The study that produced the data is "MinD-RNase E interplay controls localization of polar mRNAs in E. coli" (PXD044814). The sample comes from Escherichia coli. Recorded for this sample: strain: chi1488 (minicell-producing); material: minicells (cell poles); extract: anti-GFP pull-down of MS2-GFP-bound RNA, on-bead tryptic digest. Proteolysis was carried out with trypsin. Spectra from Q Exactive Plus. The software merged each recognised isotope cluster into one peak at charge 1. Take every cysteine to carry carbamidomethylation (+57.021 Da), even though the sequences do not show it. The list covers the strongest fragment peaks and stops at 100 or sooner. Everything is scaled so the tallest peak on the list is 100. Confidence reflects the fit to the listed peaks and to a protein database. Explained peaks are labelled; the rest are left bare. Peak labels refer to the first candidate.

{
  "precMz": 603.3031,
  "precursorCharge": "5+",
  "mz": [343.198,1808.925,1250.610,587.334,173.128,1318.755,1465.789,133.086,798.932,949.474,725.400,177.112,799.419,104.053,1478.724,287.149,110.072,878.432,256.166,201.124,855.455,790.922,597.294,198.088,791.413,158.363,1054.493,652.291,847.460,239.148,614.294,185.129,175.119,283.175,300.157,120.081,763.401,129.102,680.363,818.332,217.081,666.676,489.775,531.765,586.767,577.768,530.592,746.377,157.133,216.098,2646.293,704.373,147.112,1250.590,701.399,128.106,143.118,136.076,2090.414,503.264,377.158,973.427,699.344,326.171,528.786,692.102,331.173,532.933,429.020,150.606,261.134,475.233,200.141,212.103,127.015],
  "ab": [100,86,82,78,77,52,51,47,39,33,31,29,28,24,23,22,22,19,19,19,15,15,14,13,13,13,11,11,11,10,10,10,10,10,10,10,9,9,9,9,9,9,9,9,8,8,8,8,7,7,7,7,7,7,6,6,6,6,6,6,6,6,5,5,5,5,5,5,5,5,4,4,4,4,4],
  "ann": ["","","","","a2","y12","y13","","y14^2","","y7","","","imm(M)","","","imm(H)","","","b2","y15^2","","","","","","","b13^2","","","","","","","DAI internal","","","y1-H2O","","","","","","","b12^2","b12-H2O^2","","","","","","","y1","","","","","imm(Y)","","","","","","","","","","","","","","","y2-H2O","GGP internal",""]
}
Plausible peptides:
1. TVDDRPYGGGPGMLMM[+15.9949]VQPLRDAIHAAK (60%)
2. TVDDRPYGGGPGMLM[+15.9949]MVQPLRDAIHAAK (15%)
3. TVDDRPYGGGPGM[+15.9949]LMMVQPLRDAIHAAK (10%)
Source protein: tRNA (guanine-N(1)-)-methyltransferase (trmD, P0A875)
Residues: 48-75
Species: Escherichia coli